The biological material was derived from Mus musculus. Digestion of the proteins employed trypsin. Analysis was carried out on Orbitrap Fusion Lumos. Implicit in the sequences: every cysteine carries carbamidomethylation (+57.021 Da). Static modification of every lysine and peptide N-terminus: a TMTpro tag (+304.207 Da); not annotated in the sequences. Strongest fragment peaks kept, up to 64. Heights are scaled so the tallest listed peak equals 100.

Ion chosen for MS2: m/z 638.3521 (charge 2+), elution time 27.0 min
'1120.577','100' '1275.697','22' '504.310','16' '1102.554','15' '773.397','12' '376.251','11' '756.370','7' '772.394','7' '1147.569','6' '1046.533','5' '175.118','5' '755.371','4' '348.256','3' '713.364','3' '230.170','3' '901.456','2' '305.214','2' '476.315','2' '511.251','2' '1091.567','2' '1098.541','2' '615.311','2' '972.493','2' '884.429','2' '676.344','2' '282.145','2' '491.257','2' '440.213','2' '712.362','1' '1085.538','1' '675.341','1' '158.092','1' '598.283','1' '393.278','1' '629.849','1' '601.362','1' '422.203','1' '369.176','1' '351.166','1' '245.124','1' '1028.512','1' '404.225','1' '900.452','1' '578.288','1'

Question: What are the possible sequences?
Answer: AQPPSSAASR (0.99)

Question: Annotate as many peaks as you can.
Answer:
y1: 175.12
y4: 404.23
y5: 491.26
y6: 578.29
y7: 675.34
y8: 772.39
y9: 900.45
b1: 376.25
b2: 504.31
b3: 601.36
y1-NH3: 158.09
y2-NH3: 245.12
y8-NH3: 755.37
a1: 348.26
a2: 476.32
precursor: 1275.70
internal-PPS: 282.15
internal-PPSS: 369.18
internal-PPSSA: 440.21
internal-PPSSAA: 511.25
cleaved tag: 305.21

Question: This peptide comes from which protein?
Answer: Eukaryotic translation initiation factor 4 gamma 1 (Eif4g1, Q6NZJ6), residues 63 to 72.

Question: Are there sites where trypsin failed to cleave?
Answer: None were missed.

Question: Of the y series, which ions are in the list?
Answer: y1, y4, y5, y6, y7, y8 and y9.

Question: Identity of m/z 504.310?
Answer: Peak at m/z 504.310, assigned b2: the first 2 residues (AQ), charge 1+.